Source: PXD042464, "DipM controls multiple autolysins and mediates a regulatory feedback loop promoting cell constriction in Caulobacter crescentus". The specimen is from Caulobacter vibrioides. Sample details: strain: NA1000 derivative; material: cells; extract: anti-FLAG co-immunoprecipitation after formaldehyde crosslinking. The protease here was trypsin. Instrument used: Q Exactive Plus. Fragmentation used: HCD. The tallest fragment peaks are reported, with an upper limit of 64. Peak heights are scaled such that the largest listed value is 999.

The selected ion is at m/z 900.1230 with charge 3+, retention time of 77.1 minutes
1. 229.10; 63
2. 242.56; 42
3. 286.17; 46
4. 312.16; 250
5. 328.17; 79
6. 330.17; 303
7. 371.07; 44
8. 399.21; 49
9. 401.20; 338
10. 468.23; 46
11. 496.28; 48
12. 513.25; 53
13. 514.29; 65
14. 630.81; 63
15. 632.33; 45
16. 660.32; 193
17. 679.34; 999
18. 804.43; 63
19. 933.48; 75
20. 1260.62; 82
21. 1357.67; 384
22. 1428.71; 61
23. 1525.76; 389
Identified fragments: 804.43 is y7+, 933.48 is y8+ +E, 1260.62 is y11+ +PTE, 630.81 is y11++, 1357.67 is y12+ +P, 679.34 is y12++, 1428.71 is y13+ +A, 1525.76 is y14+ +P, 330.17 is b3+ +DTL, 401.20 is b4+ +A, 514.29 is b5+ +L, 312.16 is b3-H2O+, 496.28 is b5-H2O+, 229.10 is internal PM, 286.17 is internal TLA, 328.17 is internal PMV, 399.21 is internal PMVA, 660.32 is internal PMVANF
Peptide call: DTLALPMVANFPAPPTEEASTAIWR (strong, 90%)
PTMs: none; Chemical formula: C122H188N30O37S; Monoisotopic mass: 2697.3472 Da; Error: -0.0 ppm; Bond coverage: 9 of 24; Source protein: Soluble lytic murein transglycosylase SdpA (sdpA, A0A0H3C7P1); Residues: 281-305; Residues the ladder does not order: D1-L3, P6-F11, P15-E17, A19-R25